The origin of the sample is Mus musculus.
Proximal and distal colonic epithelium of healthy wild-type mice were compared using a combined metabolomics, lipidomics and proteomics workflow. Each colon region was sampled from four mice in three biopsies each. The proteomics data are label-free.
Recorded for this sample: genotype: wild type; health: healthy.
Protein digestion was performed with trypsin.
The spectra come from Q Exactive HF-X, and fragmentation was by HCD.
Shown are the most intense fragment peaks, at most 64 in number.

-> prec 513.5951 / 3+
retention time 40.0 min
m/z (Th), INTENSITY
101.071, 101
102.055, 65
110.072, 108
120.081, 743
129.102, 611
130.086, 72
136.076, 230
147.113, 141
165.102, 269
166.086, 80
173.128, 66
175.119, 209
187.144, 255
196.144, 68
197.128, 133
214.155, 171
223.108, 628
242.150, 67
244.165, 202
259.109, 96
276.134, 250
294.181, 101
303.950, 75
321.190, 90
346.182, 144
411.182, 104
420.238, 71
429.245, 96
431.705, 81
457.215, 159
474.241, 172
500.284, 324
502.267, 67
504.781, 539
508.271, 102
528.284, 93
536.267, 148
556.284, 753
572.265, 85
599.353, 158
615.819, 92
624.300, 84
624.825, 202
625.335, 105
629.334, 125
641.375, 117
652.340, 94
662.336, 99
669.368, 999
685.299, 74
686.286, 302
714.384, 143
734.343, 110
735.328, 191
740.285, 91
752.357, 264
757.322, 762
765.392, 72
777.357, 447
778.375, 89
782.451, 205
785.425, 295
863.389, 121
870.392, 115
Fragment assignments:
* 669.37 = b6
* 757.32 = y7
* 556.28 = b5
* 686.29 = y6
* 175.12 = y1
* 782.45 = b7
* 474.24 = y4
* 457.22 = y4-NH3
* 346.18 = y3
* 641.38 = a6
* 101.07 = immonium Q
* 652.34 = b6-NH3
* 102.06 = immonium E
Match: NGRVEIIAN[Ammonia-loss]DQGNR (confidence 0.70)
Precursor neutral mass: 1537.763 Da